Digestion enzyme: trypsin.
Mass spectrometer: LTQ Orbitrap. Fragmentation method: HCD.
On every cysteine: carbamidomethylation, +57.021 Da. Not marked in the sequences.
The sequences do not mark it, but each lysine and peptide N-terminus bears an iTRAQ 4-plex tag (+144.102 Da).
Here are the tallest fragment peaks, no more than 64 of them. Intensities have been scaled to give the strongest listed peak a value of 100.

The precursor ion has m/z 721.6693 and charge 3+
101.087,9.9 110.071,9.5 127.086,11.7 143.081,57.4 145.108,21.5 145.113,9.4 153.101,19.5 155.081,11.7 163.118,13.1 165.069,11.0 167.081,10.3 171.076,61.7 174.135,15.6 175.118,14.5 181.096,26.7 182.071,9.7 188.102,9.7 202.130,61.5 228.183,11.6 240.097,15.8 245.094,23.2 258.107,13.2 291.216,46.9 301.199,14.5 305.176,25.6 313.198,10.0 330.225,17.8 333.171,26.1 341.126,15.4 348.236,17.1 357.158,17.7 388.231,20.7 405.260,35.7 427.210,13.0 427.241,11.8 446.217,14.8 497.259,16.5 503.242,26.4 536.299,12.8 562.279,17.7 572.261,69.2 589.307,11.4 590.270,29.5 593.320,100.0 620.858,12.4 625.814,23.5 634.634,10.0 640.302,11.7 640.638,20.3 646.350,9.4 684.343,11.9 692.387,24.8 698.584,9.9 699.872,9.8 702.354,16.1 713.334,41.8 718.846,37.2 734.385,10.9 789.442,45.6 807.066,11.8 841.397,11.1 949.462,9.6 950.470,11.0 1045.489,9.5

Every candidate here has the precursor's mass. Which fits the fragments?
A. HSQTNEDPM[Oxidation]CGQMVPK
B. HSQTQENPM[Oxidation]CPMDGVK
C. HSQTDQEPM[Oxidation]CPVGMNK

C. b and y ions that find a matching peak: 3 for A, 3 for B and 9 for C.

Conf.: firm, 99%
Fragment annotation:
y4	593.320
y1	291.216
y6	789.442
b5	713.334
y2	405.260
y5	692.387
intact tag	145.108
y2-NH3	388.231
int. CPV	357.158
b3	497.259
y3	536.299
b6	841.397
immonium H	110.071